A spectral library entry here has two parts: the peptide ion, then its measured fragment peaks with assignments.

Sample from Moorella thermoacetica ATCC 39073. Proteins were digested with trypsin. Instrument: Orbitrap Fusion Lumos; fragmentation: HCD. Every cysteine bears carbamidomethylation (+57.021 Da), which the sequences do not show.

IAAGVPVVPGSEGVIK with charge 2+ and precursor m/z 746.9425
110.071 44
120.081 38
126.091 75
129.103 96 y(1)-H2O
130.086 41 y(1)-NH3
136.076 100
143.118 35
147.113 41 y(1)
155.082 57
159.077 45
159.092 116
169.134 72
172.109 36
175.119 235
178.251 293
185.128 76 b(2)
187.145 35
197.128 156
199.181 234
200.103 91 internal AAG
200.139 57
201.123 33
215.140 45
226.119 57
227.176 94
228.135 67 internal AGV
229.094 56
239.176 70
242.151 62
242.187 96 y(2)-H2O
254.150 35 internal GVP
256.167 39 b(3)
260.140 38
260.198 40 y(2)
270.182 69 internal GVI
271.177 197
283.139 45
285.194 47 a(4)
296.197 104 internal VPV
299.171 303 internal AAGV
301.155 33
310.213 33
313.187 175 b(4)
313.222 39
341.219 90
357.177 52
361.187 40
367.236 74
371.158 36 internal PGSE
373.213 34
384.260 197 a(5)
389.184 33
412.258 67 b(5)
435.237 95
459.266 33
499.253 67
517.311 144
518.316 315
522.221 133
527.246 105 internal PGSEGV
541.316 41 y(11)++
559.339 45
606.303 89
640.350 89
641.375 33
689.384 56 y(7)
725.292 34
728.390 55
729.406 46
734.336 38
737.379 112
768.425 45 y(8)-H2O
786.437 758 y(8)
802.473 42
822.444 75
826.384 46
849.355 37
883.407 56
885.507 179 y(9)
888.514 47
889.499 95
890.515 40
935.510 68
940.430 352
960.487 65
994.540 42
1003.530 91
1004.535 145
1006.530 38
1009.460 66
1051.537 122
1063.610 35 y(11)-H2O
1066.473 52
1081.626 999 y(11)
1167.522 132
1190.623 47
1191.603 71
1222.571 34
1223.624 180
1292.644 52
How sure: almost certain, 99%

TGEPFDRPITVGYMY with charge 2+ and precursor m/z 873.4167
120.081 44 imm(F)
129.103 44
131.082 91 a(2)
136.076 999 imm(Y)
159.077 305 b(2)
165.055 65
173.128 94
175.120 79
178.252 210
182.081 228 y(1)
183.150 46
187.071 90
193.097 167
201.123 101
217.134 58
219.113 115
221.092 140
258.146 53 internal TVG
265.119 70
267.117 192
288.118 176 b(3)
295.113 54 y(2)-H2O
313.122 480 y(2)
320.160 80 internal VGY
352.135 64 internal GYM
360.155 91 internal PFD
405.222 45
406.165 51
414.226 105
492.271 171
499.234 65
516.259 80 internal PFDR
557.784 56 b(10)++
559.807 106
627.313 41 b(12)-NH3++
635.825 47 b(12)++
636.329 51 b(12)++ iso1
671.795 90
680.802 66
698.411 47
703.346 96
725.431 114
726.406 97
728.344 43
759.455 75
763.380 133
783.421 40
786.353 42
787.456 42
803.366 174 b(7)
804.380 56
806.375 48
809.431 119
812.375 59
821.379 78
821.878 102
824.382 112
827.445 113
833.890 77
834.377 99
842.386 181
842.890 283
851.393 395
855.908 53
864.400 70
864.898 90 prec-NH3++
898.518 65
921.417 47
926.508 93
959.352 124
977.355 72
983.530 393
985.514 209 a(9)
1000.557 51
1013.507 161 b(9)
1070.536 72
1086.556 72 a(10)
1096.546 85 b(10)-H2O
1099.563 89 y(9)
1112.588 40
1114.556 157 b(10)
1118.602 212
1141.605 46
1146.595 230
1169.598 49
1185.629 294 a(11)
1213.627 123 b(11)
1214.613 169
1242.643 101 a(12)
1249.644 49
1270.644 609 b(12)
1277.638 63
1361.661 98 y(11)
1405.715 512 a(13)
1433.706 268 b(13)
1434.709 280 b(13) iso1
1458.718 211 y(12)
1459.710 262 y(12) iso1
1536.737 46
1537.753 56
How sure: almost certain, 99%

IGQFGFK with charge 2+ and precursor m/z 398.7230
110.072 45
120.081 481 imm(F)
129.103 128 y(1)-H2O
130.087 77 y(1)-NH3
134.045 69
136.076 639
143.118 207 a(2)
147.045 41
147.113 132 y(1)
148.076 33
155.082 62
156.077 29
157.133 23
158.093 56
169.096 27
169.133 28
171.113 175 b(2)
175.119 199
177.102 39
178.236 29
178.256 36
181.098 62
183.113 25
183.149 25
185.165 63
186.087 91
193.098 96
197.128 38
200.139 27
209.092 41
213.160 46
214.635 135
221.092 193
227.175 25
228.134 112
233.070 91
251.151 61
254.150 62
255.146 23
266.187 82
271.176 45 a(3)
276.170 26 y(2)-H2O
285.157 23
288.135 57
294.182 124 y(2)
299.171 56 b(3)
304.124 34
304.663 26
306.107 25
306.605 117
312.105 24
314.182 29
320.118 23
331.209 104
333.156 35 internal GQF
341.624 60
342.123 140
345.642 129
347.641 48
351.203 199 y(3)
352.163 29 internal FGF
359.640 126
367.163 51
368.229 24
368.647 94
373.152 38
380.209 27
390.178 48 internal GQFG
395.205 130
404.182 40
410.164 125
411.236 179
415.155 28
417.172 27
424.162 198
428.155 34
428.262 829
435.202 39
463.683 24
472.687 251
475.695 25
480.247 43
484.697 51
492.226 48
498.272 283 y(4)
508.222 31
509.255 44
514.298 26
520.220 25
537.245 35
550.300 27
575.331 132
608.319 50
609.305 107 y(5)-NH3
626.329 50 y(5)
632.352 504
648.313 35
666.328 72 y(6)-NH3
683.352 999 y(6)
718.271 35
How sure: almost certain, 99%

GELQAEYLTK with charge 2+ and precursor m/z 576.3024
110.071 44
120.081 85
129.103 239 y(1)-H2O
130.086 196 y(1)-NH3
131.118 41
132.102 118
136.076 122 imm(Y)
141.066 59
147.113 365 y(1)
156.077 32
157.134 63
159.076 82 a(2)
175.119 104
178.241 128
183.077 36
183.113 38
183.150 31
185.128 31
187.071 140 b(2)
197.129 56
198.087 58
199.071 36
200.103 53
201.123 660
213.087 33
216.098 111
225.124 33
228.135 39
229.118 340
239.094 56
242.150 117
246.145 111
248.161 73 y(2)
258.109 41
260.197 393
267.154 31
283.145 41
285.008 30
299.063 44
311.172 40
312.159 60
313.154 87
313.190 47
320.124 36
329.183 194
330.187 267
331.171 78
340.170 64
347.194 80
348.195 99
355.070 233
357.177 168
358.180 259
361.244 43 y(3)
364.153 41
369.138 37
385.219 228
400.191 31
411.228 45
427.197 82
444.210 56
445.212 173
462.236 32
475.775 94
484.324 143
524.308 57 y(4)
529.345 32
536.264 65
537.277 31
540.288 39
541.269 68
546.695 41
547.204 38
558.300 137
567.787 77 prec-NH3++
573.281 151
640.413 123
653.348 54 y(5)
701.345 41
711.448 124
720.349 52
724.388 193 y(6)
741.435 38
743.844 29
767.372 54
770.486 54
777.376 55
820.418 78
834.433 40 y(7)-H2O
835.423 95 y(7)-NH3
840.495 148
841.519 80
852.445 113 y(7)
875.371 103
892.399 999
954.610 83
965.529 60 y(8)
968.554 47
1005.501 87
1006.482 60
How sure: almost certain, 99%